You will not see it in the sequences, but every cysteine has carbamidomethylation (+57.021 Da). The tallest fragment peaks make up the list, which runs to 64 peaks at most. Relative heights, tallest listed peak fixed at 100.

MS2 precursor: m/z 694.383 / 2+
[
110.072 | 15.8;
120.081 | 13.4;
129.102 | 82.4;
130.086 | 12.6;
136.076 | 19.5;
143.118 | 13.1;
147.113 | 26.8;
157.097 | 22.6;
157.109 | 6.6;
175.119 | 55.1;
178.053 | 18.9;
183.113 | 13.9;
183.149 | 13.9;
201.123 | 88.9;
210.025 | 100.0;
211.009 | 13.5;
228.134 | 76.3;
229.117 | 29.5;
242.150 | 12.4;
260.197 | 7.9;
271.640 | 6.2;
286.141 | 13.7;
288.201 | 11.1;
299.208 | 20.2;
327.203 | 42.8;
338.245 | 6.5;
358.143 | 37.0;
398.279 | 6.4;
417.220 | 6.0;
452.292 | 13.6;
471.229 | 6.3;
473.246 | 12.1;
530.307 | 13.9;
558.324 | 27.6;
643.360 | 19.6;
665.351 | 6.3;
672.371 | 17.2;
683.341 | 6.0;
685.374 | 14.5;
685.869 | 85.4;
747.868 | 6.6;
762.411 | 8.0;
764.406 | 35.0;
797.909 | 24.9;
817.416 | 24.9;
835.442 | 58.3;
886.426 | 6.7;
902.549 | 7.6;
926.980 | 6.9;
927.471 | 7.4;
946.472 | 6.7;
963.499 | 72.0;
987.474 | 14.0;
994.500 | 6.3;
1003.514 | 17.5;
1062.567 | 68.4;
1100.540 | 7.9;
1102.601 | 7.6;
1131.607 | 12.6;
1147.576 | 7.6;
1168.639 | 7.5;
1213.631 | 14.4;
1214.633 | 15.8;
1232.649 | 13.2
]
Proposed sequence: REEELTQTLLR
ID confidence: 0.99
Calculated mass: 1386.7467 Da | Bonds covered: 5 of 10 | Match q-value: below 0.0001 | Order not fixed by the main ion series: R1-E2, E3-Q7
Identified fragments: 685.869 precursor-NH3^2, 175.119 y1, 1214.633 y10-NH3, 685.374 precursor-H2O^2, 1213.631 b10, 987.474 b8, 288.201 y2, 1100.540 b9, 1102.601 y9, 886.426 b7, 157.109 y1-H2O

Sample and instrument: Source organism: Drosophila melanogaster. Experimental condition: material: whole larvae lysate; extract: anti-Myc immunoprecipitation. The proteins were cleaved with trypsin. The experiment used Q Exactive as its mass spectrometer.